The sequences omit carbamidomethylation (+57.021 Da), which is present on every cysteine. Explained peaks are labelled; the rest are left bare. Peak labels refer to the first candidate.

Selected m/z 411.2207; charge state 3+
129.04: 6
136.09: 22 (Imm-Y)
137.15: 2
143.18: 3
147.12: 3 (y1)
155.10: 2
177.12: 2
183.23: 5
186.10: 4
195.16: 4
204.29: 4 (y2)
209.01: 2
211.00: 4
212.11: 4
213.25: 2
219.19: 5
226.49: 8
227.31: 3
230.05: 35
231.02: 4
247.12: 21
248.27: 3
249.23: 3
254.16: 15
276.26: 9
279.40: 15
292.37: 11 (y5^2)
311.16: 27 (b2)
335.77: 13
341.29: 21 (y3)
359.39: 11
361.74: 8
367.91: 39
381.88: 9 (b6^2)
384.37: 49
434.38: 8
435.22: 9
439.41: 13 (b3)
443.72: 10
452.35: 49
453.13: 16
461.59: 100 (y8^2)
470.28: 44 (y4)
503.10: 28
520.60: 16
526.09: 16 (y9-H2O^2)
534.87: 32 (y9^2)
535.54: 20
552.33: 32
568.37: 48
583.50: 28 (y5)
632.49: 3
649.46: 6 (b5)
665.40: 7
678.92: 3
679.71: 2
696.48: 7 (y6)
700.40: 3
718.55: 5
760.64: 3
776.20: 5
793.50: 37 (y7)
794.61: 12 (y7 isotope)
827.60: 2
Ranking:
- YM[Oxidation]KPLIEHGK - 0.99
Mods: oxidation on M2
Chemical formula: C56H90N14O15S
Theoretical neutral mass: 1230.6431 Da
Mass error: -2.3 ppm
Matched intensity: 41%
Backbone bonds with an ion: 9 of 9
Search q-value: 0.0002
From protein: DNA topoisomerase 4 subunit B (parE, Q59192)
Protein positions: 521-530
Protein's organism: Bacillus subtilis
Measured neutral mass: 1230.640 Da
Order not fixed by the main ion series: none

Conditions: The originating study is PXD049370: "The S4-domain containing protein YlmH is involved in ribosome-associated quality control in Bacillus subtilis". Origin (species): Bacillus subtilis subsp. subtilis str. 168. Sample conditions: strain: 168; material: cells; medium: LB; extract: anti-FLAG affinity pull-down, in-gel tryptic digest. Proteolysis was carried out with trypsin. Instrument | Q Exactive Plus. Fragments were measured at unit resolution, so match them within 0.5 m/z.